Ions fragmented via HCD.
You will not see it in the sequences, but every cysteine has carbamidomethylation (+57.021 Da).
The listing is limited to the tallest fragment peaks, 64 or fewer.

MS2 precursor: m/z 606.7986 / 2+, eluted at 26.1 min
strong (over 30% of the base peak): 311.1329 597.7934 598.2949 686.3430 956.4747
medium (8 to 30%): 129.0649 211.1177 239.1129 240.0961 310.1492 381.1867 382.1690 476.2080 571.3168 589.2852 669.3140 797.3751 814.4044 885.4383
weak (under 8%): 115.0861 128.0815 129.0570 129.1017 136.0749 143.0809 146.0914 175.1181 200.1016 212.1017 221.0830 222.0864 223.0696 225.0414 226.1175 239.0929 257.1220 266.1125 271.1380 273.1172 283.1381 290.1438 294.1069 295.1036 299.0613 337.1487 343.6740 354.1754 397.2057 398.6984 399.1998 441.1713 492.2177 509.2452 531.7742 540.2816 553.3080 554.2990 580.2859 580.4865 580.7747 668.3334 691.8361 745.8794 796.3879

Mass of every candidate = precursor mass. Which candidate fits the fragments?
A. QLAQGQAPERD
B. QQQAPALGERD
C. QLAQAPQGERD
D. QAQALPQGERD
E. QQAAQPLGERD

The answer is E, QQAAQPLGERD.

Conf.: secure, 99%
Fragment ions: y2 290.1438; y4 476.2080; y5 589.2852; y6 686.3430; y6(2+) 343.6740; y7 814.4044; y8 885.4383; y9 956.4747; b2 257.1220; b4 399.1998; b10(2+) 540.2816; y2-17 273.1172; y6-18 668.3334; y6-17 669.3140; y7-18 796.3879; y7-17 797.3751; y7-18(2+) 398.6984; b2-18 239.1129; b2-17 240.0961; b3-18 310.1492; b3-17 311.1329; b4-18 381.1867; b4-17 382.1690; b5-18 509.2452; b10-17(2+) 531.7742; parent-18(2+) 597.7934; parent-17(2+) 598.2949; int AA-28 115.0861; int AA 143.0809; int QA 200.1016; int QP 226.1175; int QAA 271.1380; int PLGE 397.2057; int PLGER 553.3080